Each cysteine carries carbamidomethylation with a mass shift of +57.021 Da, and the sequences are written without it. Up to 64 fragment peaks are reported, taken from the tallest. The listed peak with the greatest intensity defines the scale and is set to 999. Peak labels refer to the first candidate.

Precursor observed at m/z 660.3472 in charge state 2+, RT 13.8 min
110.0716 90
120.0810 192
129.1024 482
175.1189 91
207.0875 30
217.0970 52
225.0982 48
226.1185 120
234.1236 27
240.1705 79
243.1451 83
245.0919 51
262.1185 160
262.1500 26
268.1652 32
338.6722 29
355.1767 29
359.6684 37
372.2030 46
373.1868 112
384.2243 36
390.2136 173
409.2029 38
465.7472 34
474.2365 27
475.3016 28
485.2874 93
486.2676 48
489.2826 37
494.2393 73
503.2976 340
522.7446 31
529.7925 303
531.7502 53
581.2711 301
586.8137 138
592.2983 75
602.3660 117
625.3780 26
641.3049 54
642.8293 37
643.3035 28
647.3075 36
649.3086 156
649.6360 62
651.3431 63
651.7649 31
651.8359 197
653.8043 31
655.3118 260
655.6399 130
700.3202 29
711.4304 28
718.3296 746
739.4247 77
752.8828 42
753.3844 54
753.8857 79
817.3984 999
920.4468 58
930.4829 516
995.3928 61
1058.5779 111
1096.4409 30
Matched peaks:
* 110.0716 = H immonium
* 120.0810 = F immonium
* 175.1189 = y1
* 207.0875 = int. HS-H2O
* 225.0982 = int. HS
* 234.1236 = a2
* 243.1451 = int. NK
* 245.0919 = b2-NH3
* 262.1185 = b2
* 359.6684 = y6++
* 372.2030 = b3-H2O
* 373.1868 = b3-NH3
* 390.2136 = b3
* 409.2029 = y7++
* 465.7472 = y8++
* 475.3016 = a4
* 485.2874 = b4-H2O
* 486.2676 = b4-NH3
* 494.2393 = y4
* 503.2976 = b4
* 529.7925 = y9++
* 581.2711 = y5
* 586.8137 = y10++
* 602.3660 = b5
* 651.3431 = precursor-H2O++
* 651.8359 = precursor-NH3++
* 700.3202 = y6-H2O
* 711.4304 = a6
* 718.3296 = y6
* 739.4247 = b6
* 817.3984 = y7
* 930.4829 = y8
* 1058.5779 = y9
Interpretation: FNKIVHSSMTR
Confidence: high, 99%
Mods: none
Elemental formula: C57H94N18O16S
Calculated monoisotopic mass: 1318.6816 Da
Mass error: -1.3 ppm
Matched intensity: 70%
Cleavages seen: 8 of 10
From protein: Serine/threonine-protein phosphatase PGAM5, mitochondrial (PGAM5, Q96HS1)
Protein positions: 142-152
Measured neutral mass: 1318.680 Da
Stretches of unproven order: S8-T10

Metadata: The origin of the sample is Homo sapiens. Conditions of this sample: strain: HEK293T; material: cells; treatment: control immunoprecipitation. Digested with trypsin. Ions fragmented via HCD.